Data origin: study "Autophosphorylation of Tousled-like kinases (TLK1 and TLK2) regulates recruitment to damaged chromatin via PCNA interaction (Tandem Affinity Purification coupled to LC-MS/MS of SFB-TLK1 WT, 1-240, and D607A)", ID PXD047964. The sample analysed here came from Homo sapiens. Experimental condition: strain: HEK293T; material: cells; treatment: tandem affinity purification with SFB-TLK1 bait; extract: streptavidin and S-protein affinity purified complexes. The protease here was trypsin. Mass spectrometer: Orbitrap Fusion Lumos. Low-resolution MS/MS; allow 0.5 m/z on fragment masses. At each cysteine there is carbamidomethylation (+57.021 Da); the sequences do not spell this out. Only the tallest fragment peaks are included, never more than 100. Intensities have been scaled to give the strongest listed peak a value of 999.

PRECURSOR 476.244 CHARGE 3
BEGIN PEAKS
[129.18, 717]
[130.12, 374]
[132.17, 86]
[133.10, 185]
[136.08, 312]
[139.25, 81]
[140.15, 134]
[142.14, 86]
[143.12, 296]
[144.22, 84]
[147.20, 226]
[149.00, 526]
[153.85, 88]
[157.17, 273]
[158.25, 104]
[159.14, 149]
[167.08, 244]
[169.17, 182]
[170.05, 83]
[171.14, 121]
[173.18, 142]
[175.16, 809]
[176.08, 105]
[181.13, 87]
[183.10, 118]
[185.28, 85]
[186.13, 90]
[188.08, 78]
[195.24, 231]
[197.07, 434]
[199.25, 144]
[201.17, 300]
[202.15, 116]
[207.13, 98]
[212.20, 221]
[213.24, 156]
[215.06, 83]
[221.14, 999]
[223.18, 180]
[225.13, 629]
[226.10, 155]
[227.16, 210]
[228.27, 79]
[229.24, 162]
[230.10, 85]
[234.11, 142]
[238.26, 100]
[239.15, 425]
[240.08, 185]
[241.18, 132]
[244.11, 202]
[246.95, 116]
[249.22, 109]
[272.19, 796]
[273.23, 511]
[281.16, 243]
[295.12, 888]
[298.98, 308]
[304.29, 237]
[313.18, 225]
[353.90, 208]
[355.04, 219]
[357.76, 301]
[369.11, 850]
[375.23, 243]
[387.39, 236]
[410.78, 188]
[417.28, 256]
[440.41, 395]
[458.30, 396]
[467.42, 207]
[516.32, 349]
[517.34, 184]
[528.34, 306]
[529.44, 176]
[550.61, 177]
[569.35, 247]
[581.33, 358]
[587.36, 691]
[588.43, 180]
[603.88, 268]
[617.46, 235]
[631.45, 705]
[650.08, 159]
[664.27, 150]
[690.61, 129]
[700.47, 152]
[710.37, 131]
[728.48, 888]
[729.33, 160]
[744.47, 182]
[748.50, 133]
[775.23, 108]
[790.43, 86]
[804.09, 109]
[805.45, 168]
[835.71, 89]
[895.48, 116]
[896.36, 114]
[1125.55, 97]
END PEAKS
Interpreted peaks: none
Ranked matches: not identified
Measured neutral mass: 1425.710 Da